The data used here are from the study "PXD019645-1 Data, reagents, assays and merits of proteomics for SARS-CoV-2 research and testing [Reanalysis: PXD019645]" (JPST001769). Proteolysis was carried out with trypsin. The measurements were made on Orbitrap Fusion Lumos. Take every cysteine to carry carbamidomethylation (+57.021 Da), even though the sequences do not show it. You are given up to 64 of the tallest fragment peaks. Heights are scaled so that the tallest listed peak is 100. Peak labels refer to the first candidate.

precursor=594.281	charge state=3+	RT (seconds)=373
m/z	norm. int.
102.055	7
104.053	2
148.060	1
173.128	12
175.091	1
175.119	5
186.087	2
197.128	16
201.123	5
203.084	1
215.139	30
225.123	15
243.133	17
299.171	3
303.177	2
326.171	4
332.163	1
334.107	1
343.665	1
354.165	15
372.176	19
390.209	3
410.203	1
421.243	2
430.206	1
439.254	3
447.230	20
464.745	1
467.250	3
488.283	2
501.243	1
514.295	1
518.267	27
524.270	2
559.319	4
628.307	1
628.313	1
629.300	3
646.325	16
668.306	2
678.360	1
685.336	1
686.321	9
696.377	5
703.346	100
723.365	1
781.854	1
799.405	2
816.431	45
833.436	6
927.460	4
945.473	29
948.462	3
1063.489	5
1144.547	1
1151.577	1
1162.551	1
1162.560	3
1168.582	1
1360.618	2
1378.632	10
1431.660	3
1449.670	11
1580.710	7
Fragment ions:
ion	m/z
a2	173.13
y13	1449.67
y12	1378.63
y14	1580.71
Imm-E	102.06
y7	833.44
b2	201.12
y6	696.38
y1	175.12
y9	1063.49
y5	559.32
y10	1162.56
y13-H2O	1431.66
y8	948.46
Imm-M	104.05
y12-H2O	1360.62
y4	488.28
b3	332.16
y14-H2O 2+	781.85
y10-H2O	1144.55
Candidate peptides: {"SLMASEVDDHHAAIER": 0.99}
Molecular formula: C73H117N23O27S; Explained intensity: 19%; Bonds covered: 11 of 15; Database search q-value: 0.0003; Precursor neutral mass: 1779.821 Da; Order not shown by the fragments: S1-L2, S5-E6, A13-E15